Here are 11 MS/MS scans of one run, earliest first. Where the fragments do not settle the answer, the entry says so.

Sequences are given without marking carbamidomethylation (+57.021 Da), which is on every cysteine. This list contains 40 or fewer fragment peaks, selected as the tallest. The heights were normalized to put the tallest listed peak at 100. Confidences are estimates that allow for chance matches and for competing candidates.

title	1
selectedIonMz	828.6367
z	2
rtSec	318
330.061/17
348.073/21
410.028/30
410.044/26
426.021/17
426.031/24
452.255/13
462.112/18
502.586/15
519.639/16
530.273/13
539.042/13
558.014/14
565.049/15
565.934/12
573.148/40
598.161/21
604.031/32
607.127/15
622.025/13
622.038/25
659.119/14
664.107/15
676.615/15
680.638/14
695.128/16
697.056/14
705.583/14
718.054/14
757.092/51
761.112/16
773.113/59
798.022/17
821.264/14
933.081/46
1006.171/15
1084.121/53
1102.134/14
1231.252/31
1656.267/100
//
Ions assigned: none made
Possible peptides: none found

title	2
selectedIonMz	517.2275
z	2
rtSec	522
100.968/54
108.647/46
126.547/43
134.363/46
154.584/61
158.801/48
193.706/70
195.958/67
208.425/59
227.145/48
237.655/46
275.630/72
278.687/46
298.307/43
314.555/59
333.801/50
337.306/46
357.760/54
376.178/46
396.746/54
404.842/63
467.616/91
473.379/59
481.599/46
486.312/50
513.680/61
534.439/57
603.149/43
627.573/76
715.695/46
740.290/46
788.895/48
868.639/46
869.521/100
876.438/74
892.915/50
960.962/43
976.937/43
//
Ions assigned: none made
Possible peptides: no confident match

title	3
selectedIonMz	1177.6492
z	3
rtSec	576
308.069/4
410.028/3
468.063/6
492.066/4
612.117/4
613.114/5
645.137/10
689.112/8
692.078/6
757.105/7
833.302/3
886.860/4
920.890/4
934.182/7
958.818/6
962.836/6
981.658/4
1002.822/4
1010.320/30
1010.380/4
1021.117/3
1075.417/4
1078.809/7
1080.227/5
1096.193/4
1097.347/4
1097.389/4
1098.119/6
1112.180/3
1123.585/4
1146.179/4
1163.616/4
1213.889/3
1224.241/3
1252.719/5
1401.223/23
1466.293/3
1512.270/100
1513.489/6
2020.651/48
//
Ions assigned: none made
Possible peptides: no peptide assigned

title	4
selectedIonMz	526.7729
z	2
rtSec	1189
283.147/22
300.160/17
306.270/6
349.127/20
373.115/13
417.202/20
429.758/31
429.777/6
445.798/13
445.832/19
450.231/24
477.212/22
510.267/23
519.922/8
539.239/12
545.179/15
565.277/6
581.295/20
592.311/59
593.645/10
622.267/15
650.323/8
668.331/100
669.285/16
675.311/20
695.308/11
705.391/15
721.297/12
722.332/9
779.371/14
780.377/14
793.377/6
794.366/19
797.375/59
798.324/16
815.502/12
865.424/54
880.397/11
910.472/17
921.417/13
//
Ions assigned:
668.331	y6
797.375	y7
510.267	y4
910.472	y8
779.371	y7-H2O
780.377	y7-H2O isotope
650.323	y6-H2O
Possible peptides:
1) AALEGTATYR - probable, 90%

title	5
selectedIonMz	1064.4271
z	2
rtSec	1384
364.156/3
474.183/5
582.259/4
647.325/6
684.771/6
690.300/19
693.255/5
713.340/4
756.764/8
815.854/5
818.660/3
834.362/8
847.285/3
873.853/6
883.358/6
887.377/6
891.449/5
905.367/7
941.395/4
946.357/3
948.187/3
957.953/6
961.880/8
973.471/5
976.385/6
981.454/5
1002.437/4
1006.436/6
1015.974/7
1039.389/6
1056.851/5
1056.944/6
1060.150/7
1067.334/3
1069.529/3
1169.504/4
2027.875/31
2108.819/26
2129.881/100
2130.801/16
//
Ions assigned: none made
Possible peptides: no reliable match

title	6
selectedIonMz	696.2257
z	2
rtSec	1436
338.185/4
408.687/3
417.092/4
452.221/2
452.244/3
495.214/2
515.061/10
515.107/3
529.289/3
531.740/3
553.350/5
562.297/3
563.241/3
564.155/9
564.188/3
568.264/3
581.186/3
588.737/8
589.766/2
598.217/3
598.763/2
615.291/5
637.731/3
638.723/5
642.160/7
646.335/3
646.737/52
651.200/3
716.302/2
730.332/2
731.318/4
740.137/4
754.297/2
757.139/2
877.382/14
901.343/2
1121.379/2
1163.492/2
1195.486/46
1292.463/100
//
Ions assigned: none made
Possible peptides: unassigned

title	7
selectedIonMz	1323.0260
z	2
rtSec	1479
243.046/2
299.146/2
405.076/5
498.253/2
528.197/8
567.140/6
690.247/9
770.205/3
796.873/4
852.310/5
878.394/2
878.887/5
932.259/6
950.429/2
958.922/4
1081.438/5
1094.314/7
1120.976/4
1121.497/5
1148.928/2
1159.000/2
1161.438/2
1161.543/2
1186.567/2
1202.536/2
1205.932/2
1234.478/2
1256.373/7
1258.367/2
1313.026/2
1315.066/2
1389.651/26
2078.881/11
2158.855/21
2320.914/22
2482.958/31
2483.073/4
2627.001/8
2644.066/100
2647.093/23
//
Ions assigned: none made
Possible peptides: unidentified

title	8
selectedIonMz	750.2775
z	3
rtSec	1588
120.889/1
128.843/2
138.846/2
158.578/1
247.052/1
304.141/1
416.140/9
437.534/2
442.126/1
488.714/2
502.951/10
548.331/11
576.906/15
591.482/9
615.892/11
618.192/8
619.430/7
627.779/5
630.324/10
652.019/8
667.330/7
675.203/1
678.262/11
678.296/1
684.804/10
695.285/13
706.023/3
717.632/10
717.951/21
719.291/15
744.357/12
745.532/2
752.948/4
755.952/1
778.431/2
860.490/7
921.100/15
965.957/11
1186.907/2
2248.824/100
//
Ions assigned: none made
Possible peptides: no reliable match

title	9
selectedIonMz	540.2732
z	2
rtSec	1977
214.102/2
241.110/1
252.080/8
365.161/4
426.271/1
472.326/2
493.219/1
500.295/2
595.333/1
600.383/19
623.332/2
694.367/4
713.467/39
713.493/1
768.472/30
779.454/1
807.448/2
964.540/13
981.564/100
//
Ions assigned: none made
Possible peptides: unknown

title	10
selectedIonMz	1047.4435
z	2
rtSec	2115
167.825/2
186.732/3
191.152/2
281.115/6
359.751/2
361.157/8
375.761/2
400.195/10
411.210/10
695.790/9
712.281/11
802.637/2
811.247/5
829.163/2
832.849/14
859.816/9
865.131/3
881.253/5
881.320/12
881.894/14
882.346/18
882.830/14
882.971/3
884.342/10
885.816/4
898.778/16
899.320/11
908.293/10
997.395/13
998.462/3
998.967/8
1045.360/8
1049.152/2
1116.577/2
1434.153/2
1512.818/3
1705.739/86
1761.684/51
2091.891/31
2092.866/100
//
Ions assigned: none made
Possible peptides: not identified

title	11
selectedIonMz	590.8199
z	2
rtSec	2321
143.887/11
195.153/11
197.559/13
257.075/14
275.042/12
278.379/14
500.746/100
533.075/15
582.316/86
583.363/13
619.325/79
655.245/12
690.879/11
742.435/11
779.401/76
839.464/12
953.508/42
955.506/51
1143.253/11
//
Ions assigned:
582.316	y5
953.508	y9
Possible peptides:
1) LGGSARGHNGVR - possible, 45%
2) another sequence or form - possible, 55%

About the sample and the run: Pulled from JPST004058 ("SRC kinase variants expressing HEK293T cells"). Organism of origin: Homo sapiens. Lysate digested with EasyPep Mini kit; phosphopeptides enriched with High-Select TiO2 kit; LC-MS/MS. Sample conditions: strain: HEK293T; material: cell lysate; extract: TiO2 phosphopeptide enrichment. The proteins had been digested by trypsin.